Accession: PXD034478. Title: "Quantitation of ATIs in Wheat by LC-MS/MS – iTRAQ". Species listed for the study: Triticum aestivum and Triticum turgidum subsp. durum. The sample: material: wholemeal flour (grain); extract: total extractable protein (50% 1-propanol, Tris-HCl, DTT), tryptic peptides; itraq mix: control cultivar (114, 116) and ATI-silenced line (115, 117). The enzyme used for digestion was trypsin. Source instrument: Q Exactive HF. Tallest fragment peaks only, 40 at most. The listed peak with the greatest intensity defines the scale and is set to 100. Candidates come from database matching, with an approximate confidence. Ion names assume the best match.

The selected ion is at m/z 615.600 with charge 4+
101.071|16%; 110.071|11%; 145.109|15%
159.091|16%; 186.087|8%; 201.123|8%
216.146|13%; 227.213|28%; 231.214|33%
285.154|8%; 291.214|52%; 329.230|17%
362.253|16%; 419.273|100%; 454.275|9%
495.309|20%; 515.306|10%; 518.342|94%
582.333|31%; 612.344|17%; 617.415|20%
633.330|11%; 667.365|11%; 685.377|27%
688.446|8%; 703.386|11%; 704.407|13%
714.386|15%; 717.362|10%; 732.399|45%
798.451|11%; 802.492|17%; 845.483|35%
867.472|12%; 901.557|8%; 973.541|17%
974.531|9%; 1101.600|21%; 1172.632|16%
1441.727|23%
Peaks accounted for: y1 = 291.214, y2 = 362.253, y3 = 419.273, y4 = 518.342, y5 = 617.415, y6 = 688.446, y7 = 802.492, y8 = 901.557, b5 = 633.330, b6 = 732.399, b7 = 845.483, b8 = 973.541, b9 = 1101.600, b10 = 1172.632, b6-H2O = 714.386, b13-H2O = 1441.727, a6 = 704.407, int. NA = 186.087, int. TV = 201.123, int. VNA = 285.154, Imm-Q = 101.071, cleaved tag = 145.109
Top candidate: DK(itraq4)TGSVLQQAGETVVNAVVGAK(itraq4)
Estimated confidence: high, 99%
Mods: an iTRAQ 4-plex tag on K2 and an iTRAQ 4-plex tag on K22; Chemical formula: C100[13C]6H183N29[15N]2O35; Monoisotopic mass: 2458.3635 Da; Explained intensity: 66%; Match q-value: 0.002; Measured neutral mass: 2458.371 Da; Order taken from the database: D1-S5, G11-V14